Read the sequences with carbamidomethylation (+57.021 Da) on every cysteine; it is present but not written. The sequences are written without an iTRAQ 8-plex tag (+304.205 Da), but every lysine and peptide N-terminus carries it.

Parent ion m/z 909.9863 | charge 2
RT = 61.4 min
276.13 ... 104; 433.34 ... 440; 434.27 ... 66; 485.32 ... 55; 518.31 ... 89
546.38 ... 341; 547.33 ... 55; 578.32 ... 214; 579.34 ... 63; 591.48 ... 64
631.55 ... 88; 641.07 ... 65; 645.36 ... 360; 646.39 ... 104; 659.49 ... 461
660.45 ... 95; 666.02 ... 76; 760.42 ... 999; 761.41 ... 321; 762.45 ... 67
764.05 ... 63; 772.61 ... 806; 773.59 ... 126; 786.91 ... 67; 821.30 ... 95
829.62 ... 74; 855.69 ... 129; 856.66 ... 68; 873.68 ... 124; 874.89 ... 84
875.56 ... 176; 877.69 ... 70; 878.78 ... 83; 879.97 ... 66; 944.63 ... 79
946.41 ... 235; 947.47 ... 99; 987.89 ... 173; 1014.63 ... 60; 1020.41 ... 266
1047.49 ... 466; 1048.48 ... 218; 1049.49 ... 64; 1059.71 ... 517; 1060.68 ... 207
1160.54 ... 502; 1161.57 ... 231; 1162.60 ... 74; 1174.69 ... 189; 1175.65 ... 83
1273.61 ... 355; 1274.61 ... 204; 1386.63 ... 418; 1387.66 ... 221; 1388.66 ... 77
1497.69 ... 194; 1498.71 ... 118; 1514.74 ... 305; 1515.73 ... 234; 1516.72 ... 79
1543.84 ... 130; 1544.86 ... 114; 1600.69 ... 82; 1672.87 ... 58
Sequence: QLLLTADDRVNPC, secure
PTMs: only the fixed ones | Precursor error: -1.8 ppm | Intensity explained: 76% | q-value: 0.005 | Observed mass: 1817.958 Da | Peptide ends: one end was not made by the enzyme
Peak assignments: y2 at 276.13, b1 at 433.34, b1 iso1 at 434.27, a2 at 518.31, b2 at 546.38, b2 iso1 at 547.33, a3 at 631.55, y5 at 645.36, y5 iso1 at 646.39, b3 at 659.49, b3 iso1 at 660.45, b9++ at 666.02, y6 at 760.42, y6 iso1 at 761.41, b4 at 772.61, b4 iso1 at 773.59, b12++ at 821.30, b5-H2O at 855.69, b5 at 873.68, y7 at 875.56, b6 at 944.63, y8 at 946.41, y8 iso1 at 947.47, y9 at 1047.49, y9 iso1 at 1048.48, b7 at 1059.71, b7 iso1 at 1060.68, y10 at 1160.54, y10 iso1 at 1161.57, b8 at 1174.69, b8 iso1 at 1175.65, y11 at 1273.61, y11 iso1 at 1274.61, y12 at 1386.63, y12 iso1 at 1387.66, b11 at 1543.84, b11 iso1 at 1544.86

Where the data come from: Sample source (organism): Rattus rattus. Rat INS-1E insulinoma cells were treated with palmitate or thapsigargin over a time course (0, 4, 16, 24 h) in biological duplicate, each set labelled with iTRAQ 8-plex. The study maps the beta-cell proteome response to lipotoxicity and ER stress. Recorded for this sample: material: INS-1E insulinoma cells; strain: INS-1E. The protease used was trypsin. Precursors were fragmented using CID; instrument: LTQ Orbitrap Velos. Fragment masses are of low resolution, good to about 0.5 m/z.